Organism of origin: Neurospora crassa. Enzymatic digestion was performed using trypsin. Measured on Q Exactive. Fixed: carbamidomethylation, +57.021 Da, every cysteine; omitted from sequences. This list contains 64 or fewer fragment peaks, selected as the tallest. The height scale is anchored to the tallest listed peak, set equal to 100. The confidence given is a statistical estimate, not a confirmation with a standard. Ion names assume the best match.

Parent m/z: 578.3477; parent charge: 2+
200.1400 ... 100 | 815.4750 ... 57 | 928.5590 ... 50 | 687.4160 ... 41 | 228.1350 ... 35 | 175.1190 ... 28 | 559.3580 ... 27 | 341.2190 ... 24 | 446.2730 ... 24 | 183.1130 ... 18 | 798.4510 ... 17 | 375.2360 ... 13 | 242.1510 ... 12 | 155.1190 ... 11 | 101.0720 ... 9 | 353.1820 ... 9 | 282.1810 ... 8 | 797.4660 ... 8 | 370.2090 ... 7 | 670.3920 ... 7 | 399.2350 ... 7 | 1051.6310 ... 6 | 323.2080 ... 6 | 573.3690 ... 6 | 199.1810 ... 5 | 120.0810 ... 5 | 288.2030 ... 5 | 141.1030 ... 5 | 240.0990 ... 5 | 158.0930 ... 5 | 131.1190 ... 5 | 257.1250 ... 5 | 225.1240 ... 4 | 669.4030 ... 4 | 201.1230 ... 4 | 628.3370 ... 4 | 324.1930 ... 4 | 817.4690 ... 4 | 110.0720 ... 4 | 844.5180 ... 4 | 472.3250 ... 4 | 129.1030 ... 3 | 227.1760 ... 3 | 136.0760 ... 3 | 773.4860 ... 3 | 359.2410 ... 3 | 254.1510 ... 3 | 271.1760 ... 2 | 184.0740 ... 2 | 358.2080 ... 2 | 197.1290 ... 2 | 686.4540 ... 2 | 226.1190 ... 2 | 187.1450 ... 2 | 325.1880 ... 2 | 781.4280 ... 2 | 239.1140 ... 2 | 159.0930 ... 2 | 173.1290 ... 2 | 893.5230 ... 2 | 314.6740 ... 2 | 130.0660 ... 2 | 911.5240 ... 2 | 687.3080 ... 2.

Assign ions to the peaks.
175.1190 = y_1; 288.2030 = y_2; 375.2360 = y_3; 446.2730 = y_4; 559.3580 = y_5; 687.4160 = y_6; 815.4750 = y_7; 928.5590 = y_8; 228.1350 = b_2; 341.2190 = b_3; 158.0930 = y_1-NH3; 271.1760 = y_2-NH3; 358.2080 = y_3-NH3; 669.4030 = y_6-H2O; 670.3920 = y_6-NH3; 797.4660 = y_7-H2O; 798.4510 = y_7-NH3; 399.2350 = y_7-H2O 2+; 911.5240 = y_8-NH3; 323.2080 = b_3-H2O; 324.1930 = b_3-NH3; 200.1400 = a_2; 173.1290 = internal SL-CO; 183.1130 = internal SL-H2O; 199.1810 = internal LL-CO; 201.1230 = internal SL; 227.1760 = internal LL; 242.1510 = internal LQ; 257.1250 = internal QQ; 370.2090 = internal LQQ; 101.0720 = imm. Q

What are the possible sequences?
NLLQQLASLR (0.99)

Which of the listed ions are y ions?
y1, y2, y3, y4, y5, y6, y7 and y8.

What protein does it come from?
Uncharacterized protein (NCU07192, Q1K5V2), residues 260 to 269.

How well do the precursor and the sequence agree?
The calculated m/z comes out at 578.3459, for an error of +3.2 ppm.

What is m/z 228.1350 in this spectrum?
The signal at m/z 228.1350 corresponds to b_2, namely the first 2 residues (NL), charge 1+.